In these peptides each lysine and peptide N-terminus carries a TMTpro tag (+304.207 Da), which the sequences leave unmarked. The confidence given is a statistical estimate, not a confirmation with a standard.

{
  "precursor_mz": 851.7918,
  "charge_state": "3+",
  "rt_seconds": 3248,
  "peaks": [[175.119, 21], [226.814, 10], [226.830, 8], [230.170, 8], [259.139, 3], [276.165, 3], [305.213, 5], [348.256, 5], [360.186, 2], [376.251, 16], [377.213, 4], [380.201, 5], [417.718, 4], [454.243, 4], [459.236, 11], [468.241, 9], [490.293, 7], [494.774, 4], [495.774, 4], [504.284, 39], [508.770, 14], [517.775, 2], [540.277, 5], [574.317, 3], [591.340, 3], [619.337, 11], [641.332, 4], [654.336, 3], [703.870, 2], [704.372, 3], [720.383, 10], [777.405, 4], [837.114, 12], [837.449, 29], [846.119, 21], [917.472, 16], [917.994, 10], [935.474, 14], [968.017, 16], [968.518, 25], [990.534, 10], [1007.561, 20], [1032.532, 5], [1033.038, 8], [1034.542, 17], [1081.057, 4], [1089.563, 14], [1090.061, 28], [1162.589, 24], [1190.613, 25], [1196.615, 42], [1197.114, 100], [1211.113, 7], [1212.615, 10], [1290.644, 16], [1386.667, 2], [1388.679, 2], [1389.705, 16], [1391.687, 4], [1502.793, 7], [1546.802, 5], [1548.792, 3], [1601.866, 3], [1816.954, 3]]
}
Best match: ANETGGTVIVQGDRPLTYTTR
Assignment confidence: very strong, 98%
Competing matches: none
Chemical formula: C103[13C]7H182N30[15N]2O37; Theoretical neutral mass: 2552.3519 Da; Explained intensity: 54%; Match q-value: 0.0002; Protein's organism: Bdellovibrio bacteriovorus; Precursor neutral mass: 2552.354 Da; Order not shown by the fragments: G6-T7, Q11-D13, R14-T17
Explained peaks: 175.119 [y(1)] | 259.139 [y(2)-NH3] | 276.165 [y(2)] | 305.213 [tag ion] | 348.256 [a(1)] | 360.186 [y(3)-NH3] | 376.251 [b(1)] | 377.213 [y(3)] | 417.718 [y(7)-NH3++] | 490.293 [b(2)] | 495.774 [y(8)-NH3++] | 504.284 [y(8)++] | 540.277 [y(4)] | 591.340 [a(3)] | 619.337 [b(3)] | 654.336 [y(11)++] | 703.870 [y(12)++] | 704.372 [y(12)++ iso1] | 720.383 [b(4)] | 777.405 [b(5)] | 846.119 [p-NH3+++] | 935.474 [b(7)] | 968.017 [y(18)++] | 968.518 [y(18)++ iso1] | 990.534 [y(8)-NH3] | 1007.561 [y(8)] | 1032.532 [y(19)++] | 1033.038 [y(19)++ iso1] | 1034.542 [b(8)] | 1089.563 [y(20)++] | 1090.061 [y(20)++ iso1] | 1162.589 [y(10)-NH3] | 1290.644 [y(11)-NH3] | 1389.705 [y(12)-NH3] | 1502.793 [y(13)-NH3] | 1546.802 [b(13)] | 1601.866 [y(14)-NH3] | 1816.954 [y(17)-NH3]

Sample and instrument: The analysed material came from Bdellovibrio bacteriovorus HD100. Conditions of this sample: strain: HD100 and K-12 MG1655; material: cell pellet; genotype: wild type; medium: Ca/HEPES buffer. Proteins were subjected to digestion with trypsin. MS used: Orbitrap Fusion Lumos.